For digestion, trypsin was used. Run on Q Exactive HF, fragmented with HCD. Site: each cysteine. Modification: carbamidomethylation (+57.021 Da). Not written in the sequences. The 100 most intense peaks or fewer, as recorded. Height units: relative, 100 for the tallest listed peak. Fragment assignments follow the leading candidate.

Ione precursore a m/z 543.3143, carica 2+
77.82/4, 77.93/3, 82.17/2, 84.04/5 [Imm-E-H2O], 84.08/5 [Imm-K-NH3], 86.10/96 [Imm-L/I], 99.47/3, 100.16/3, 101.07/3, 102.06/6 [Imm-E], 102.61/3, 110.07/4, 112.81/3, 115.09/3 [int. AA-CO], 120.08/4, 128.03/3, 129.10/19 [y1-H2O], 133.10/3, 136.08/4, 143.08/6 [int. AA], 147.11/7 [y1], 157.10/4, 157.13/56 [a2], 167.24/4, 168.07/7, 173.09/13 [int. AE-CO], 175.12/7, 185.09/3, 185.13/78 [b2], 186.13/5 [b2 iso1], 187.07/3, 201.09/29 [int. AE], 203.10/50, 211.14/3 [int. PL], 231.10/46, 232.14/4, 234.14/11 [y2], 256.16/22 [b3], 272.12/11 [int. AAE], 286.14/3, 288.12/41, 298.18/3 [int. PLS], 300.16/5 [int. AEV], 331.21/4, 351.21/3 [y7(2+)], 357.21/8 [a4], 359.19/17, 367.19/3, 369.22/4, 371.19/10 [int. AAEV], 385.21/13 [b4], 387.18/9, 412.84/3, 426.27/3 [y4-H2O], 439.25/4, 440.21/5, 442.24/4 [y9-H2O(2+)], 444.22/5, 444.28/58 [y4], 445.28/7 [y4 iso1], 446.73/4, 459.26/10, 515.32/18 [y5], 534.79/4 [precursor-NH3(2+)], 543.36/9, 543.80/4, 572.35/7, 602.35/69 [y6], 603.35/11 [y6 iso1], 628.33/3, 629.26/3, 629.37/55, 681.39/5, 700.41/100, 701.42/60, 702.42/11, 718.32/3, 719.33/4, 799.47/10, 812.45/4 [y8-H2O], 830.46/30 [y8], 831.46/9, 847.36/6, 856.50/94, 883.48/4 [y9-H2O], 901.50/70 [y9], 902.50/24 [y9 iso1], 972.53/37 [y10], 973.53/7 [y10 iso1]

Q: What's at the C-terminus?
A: Lysine, i.e. K.

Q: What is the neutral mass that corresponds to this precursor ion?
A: With 1.00728 as the proton mass, (m/z − 1.00728) × 2 = 1084.614 Da.

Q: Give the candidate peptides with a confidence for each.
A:
  IAAEVSAPLSK | 0.99
Looks chimeric with: TEGVAGLQVGR [z=2] - y1 at 175.12 | b2 at 231.10 | y2 at 232.14 | b3 at 288.12 | y3 at 331.21 | b4 at 387.18 | y4 at 459.26 | y5 at 572.35 | b7 at 628.33 | y6 at 629.37 | y7 at 700.41 | y9 at 856.50